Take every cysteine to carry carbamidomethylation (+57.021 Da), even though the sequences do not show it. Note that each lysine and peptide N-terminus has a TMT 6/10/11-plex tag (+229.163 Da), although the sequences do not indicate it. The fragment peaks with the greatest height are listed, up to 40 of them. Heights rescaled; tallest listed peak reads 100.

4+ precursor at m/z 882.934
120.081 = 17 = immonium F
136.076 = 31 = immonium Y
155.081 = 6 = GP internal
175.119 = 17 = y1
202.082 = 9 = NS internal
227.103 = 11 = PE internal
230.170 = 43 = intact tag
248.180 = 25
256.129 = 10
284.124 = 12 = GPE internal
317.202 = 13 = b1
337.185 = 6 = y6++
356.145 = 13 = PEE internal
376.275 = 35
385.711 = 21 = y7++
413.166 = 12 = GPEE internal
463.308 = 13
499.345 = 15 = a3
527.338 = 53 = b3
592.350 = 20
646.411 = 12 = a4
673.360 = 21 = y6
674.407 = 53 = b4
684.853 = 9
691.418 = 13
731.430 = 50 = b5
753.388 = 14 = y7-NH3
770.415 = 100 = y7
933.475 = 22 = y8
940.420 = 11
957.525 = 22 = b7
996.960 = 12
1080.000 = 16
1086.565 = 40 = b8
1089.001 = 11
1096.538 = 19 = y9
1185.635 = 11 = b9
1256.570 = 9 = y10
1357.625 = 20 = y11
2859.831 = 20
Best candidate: SPIFGPEEVNSVEGNSVSITCYYPPTSVNR
Assignment confidence: probable, 90%
Runners-up: n/a
Modifications: only the fixed ones; Elemental formula: C152[13C]4H239N38[15N]O52S; Calculated monoisotopic mass: 3527.7082 Da; Share of listed intensity explained: 77%; Bond coverage: 14 of 29; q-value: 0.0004; From protein: Polymeric immunoglobulin receptor (PIGR, P01833)

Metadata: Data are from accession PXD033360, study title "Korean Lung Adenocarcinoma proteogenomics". Taxonomy: Homo sapiens. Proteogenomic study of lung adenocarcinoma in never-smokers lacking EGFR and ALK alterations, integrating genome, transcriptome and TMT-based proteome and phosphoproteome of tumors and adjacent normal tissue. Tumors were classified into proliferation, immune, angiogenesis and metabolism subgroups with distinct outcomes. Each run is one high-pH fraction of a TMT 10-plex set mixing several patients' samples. Protease used: trypsin. Fragmentation: HCD; instrument: Q Exactive.